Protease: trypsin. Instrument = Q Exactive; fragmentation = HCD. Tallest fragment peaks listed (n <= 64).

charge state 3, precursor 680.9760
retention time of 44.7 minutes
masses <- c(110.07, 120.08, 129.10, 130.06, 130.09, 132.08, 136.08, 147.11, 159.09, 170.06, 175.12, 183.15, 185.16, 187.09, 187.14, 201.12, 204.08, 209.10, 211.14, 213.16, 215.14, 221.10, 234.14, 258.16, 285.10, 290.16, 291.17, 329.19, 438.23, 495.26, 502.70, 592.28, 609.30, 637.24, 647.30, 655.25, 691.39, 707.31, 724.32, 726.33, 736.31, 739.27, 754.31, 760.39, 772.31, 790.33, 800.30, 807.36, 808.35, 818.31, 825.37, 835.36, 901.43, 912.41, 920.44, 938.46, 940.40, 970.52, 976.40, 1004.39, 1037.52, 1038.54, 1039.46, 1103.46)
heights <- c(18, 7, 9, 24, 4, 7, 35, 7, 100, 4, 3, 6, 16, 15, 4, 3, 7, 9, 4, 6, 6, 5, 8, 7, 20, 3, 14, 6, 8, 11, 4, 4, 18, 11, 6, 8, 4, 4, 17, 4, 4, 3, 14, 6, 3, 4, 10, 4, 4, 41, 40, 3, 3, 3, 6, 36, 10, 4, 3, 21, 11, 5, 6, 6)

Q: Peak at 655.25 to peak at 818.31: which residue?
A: The gap equals 163.06 and corresponds to tyrosine (Y), which has a residue mass of 163.06.

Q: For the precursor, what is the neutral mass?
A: Mass (neutral) 2039.906 Da, computed as (m/z − 1.00728) × 3.

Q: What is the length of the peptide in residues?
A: 18 residues.

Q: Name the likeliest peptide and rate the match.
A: HM[Oxidation]PDGTYWVLTDNGFGSK
Chance of being right: 0.99

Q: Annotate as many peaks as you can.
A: imm(H) = 110.07; imm(F) = 120.08; y1-18 = 129.10; y1-17 = 130.09; imm(Y) = 136.08; y1 = 147.11; imm(W) = 159.09; VL-28 internal = 185.16; LT-28 internal = 187.14; VL internal = 213.16; LT internal = 215.14; b2-64 = 221.10; y2 = 234.14; b2 = 285.10; y3 = 291.17; y4 = 438.23; y5 = 495.26; b8^2+ = 502.70; y6-17 = 592.28; y6 = 609.30; b6-18 = 637.24; b6 = 655.25; y7 = 724.32; b7-64 = 754.31; b7-18 = 800.30; y8-18 = 807.36; b7 = 818.31; y8 = 825.37; y9-18 = 920.44; y9 = 938.46; b8-64 = 940.40; a8 = 976.40; b8 = 1004.39; y10 = 1037.52; b9-64 = 1039.46; b9 = 1103.46

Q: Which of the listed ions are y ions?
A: y1, y2, y3, y4, y5, y6, y7, y8, y9 and y10.

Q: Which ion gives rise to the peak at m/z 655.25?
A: Identity of m/z 655.25: b6 - the first 6 residues (HMPDGT), charge 1+.